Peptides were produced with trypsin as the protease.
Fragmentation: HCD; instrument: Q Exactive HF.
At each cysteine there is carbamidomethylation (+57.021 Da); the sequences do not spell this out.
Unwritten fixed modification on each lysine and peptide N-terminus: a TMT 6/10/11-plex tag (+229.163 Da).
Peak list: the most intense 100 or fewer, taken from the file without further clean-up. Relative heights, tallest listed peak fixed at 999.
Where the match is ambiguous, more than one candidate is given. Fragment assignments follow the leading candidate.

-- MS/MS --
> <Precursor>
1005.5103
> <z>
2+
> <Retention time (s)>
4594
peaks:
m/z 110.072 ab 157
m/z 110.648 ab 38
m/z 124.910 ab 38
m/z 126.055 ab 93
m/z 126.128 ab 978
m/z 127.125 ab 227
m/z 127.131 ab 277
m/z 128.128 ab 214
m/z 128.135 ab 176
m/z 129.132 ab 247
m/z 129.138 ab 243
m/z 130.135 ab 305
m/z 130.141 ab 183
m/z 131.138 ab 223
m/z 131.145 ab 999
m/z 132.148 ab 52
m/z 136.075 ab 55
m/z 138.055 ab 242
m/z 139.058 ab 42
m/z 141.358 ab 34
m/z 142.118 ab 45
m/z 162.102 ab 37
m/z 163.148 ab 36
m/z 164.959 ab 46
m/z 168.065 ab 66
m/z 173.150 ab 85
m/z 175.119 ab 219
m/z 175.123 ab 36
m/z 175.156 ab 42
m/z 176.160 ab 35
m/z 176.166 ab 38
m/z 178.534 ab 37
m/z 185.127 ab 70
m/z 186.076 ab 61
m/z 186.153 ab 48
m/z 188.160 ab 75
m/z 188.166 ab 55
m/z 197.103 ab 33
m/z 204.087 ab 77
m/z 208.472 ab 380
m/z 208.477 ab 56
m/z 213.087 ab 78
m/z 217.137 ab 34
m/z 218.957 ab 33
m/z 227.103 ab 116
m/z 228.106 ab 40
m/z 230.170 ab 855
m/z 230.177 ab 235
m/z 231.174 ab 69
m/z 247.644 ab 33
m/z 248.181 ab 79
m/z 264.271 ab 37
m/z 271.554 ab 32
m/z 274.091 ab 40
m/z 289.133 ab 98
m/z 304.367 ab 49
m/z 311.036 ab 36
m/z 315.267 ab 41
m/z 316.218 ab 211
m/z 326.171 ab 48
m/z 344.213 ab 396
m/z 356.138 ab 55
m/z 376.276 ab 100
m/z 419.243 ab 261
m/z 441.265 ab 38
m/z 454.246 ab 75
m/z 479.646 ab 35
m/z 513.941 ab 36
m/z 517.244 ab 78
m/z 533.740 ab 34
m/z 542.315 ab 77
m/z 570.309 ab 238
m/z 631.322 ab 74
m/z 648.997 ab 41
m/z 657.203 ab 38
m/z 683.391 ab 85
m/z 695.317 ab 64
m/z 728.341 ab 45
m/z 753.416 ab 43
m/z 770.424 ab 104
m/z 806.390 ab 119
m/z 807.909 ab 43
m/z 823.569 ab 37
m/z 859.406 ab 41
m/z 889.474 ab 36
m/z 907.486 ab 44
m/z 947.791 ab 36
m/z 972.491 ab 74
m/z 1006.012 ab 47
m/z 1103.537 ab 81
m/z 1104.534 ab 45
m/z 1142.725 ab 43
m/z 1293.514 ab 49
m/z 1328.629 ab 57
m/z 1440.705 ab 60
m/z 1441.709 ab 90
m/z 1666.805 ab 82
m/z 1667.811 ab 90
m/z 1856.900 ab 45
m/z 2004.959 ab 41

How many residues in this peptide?
The peptide is 15 residues long.

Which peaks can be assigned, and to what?
110.072 [imm(H)], 126.128 [reporter ion], 127.125 [reporter ion], 127.131 [reporter ion], 128.128 [reporter ion], 128.135 [reporter ion], 129.132 [reporter ion], 129.138 [reporter ion], 130.135 [reporter ion], 130.141 [reporter ion], 131.138 [reporter ion], 131.145 [reporter ion], 132.148 [reporter ion isotope], 175.119 [y1], 230.170 [intact tag], 231.174 [intact tag isotope], 289.133 [y2-NH3], 316.218 [a1], 326.171 [internal PDI], 344.213 [b1], 356.138 [internal SHM], 419.243 [y3], 441.265 [b2], 517.244 [y4-NH3], 542.315 [a3], 570.309 [b3], 631.322 [y5], 683.391 [b4], 695.317 [internal PEISHM], 728.341 [y6-NH3], 770.424 [b5], 859.406 [y7], 889.474 [b6-H2O], 907.486 [b6], 972.491 [y8], 1103.537 [y9], 1104.534 [y9 isotope], 1440.705 [y12], 1441.709 [y12 isotope], 1666.805 [y14], 1667.811 [y14 isotope]

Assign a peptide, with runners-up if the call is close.
1. NPEISHMLNNPDIMR 0.99

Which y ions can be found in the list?
y1, y3, y5, y7, y8, y9, y12 and y14.

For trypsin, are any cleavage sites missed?
Missed sites: 0.

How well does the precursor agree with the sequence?
With a calculated m/z of 1005.5086, the error comes to +1.7 ppm.

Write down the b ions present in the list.
b1, b2, b3, b4, b5 and b6.